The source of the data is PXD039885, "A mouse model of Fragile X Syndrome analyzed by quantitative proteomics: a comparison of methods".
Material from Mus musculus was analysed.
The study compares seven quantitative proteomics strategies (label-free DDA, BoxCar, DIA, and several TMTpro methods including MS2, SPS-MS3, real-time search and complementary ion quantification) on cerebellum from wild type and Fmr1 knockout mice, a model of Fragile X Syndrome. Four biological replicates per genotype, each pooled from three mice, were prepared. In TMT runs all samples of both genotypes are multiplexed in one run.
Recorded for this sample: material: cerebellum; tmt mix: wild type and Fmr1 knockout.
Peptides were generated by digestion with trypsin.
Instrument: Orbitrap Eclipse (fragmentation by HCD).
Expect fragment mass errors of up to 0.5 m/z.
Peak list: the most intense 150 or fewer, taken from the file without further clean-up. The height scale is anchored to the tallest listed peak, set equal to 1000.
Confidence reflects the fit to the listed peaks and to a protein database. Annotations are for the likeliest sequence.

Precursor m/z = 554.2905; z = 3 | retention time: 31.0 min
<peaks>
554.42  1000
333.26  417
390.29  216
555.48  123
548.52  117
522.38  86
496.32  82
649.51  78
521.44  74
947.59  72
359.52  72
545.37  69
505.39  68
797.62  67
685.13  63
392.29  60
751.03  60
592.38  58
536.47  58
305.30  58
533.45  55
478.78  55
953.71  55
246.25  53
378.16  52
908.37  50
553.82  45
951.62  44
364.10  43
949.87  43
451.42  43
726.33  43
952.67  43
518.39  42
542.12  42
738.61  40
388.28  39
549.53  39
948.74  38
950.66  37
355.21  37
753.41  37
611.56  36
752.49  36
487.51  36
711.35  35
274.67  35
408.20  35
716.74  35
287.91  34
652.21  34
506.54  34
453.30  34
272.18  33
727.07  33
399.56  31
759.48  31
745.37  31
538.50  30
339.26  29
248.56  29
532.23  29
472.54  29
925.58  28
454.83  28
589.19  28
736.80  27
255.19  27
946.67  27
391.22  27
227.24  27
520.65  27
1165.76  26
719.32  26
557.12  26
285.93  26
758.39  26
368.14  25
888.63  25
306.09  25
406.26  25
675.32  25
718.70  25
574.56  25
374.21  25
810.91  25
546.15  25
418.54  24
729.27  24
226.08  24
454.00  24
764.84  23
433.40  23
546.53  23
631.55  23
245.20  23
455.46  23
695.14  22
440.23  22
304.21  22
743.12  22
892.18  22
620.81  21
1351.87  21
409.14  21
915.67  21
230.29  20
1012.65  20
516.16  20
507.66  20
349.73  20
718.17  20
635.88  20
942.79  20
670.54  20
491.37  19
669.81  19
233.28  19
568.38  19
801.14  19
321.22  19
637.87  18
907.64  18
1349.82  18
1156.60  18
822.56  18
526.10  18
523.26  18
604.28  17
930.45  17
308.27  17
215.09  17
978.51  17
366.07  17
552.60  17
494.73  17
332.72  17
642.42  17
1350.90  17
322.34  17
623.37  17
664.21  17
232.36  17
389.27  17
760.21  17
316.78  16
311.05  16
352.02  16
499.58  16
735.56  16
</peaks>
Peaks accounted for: y2 = 246.25 | y4 = 496.32 | y6 = 726.33 | y8 = 925.58 | y11 = 1156.60 | b1 = 392.29 | b2 = 505.39 | b3 = 592.38 | b4 = 649.51 | b10++ = 652.21 | y7-H2O++ = 390.29 | precursor-H2O+++ = 548.52
Proposed peptide: (tmtpro)-SLSGSQADDHIAR (firm)
Calculated mass: 1659.8501 Da
Protein: Dihydropyrimidinase-related protein 4 (Dpysl4, O35098)
Protein's organism: Mus musculus
Measured neutral mass: 1659.850 Da
Stretches of unproven order: Q6-A7, A12-R13